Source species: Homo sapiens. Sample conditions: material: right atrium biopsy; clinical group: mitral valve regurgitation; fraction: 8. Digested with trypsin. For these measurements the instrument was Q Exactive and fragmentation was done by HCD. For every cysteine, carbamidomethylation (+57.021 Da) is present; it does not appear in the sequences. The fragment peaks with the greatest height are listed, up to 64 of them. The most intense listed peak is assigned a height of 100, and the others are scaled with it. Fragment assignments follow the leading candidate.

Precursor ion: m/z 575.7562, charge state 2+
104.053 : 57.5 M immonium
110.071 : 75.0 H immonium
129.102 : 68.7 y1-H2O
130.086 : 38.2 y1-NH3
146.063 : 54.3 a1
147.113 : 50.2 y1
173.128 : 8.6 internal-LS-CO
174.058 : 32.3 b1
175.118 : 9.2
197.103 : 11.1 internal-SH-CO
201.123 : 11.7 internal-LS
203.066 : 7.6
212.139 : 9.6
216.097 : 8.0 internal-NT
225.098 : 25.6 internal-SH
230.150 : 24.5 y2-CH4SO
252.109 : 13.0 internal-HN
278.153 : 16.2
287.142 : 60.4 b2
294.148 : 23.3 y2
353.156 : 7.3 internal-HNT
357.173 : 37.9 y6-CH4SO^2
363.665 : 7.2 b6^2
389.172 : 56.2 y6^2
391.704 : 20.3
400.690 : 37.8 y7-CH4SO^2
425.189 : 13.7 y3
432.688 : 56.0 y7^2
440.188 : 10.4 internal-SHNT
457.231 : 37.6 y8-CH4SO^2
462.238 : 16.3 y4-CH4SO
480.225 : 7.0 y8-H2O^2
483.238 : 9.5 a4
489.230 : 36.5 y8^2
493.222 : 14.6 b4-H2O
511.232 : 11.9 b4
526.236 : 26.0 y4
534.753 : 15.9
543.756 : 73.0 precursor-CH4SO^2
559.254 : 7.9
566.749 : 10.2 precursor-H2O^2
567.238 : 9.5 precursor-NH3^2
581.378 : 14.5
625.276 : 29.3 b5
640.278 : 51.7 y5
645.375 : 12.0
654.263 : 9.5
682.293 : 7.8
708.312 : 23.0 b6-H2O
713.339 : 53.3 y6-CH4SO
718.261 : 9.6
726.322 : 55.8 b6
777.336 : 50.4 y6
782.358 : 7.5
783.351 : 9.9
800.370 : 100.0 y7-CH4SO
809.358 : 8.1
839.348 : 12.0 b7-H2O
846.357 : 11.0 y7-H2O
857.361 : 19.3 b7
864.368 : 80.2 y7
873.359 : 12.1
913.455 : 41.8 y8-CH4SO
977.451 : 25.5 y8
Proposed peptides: {"(+42.01)-MLSHNTMM(+15.99)K": "85%", "(+42.01)-MLSHNTM(+15.99)MK": "15%"}
The peaks do not settle the modification site.
Calculated monoisotopic mass: 1149.4981 Da | Mass error: -0.2 ppm | Bonds covered: 8 of 8 | From protein: Myozenin-2 (MYOZ2, Q9NPC6) | Position in protein: 1-9 | Measured neutral mass: 1149.498 Da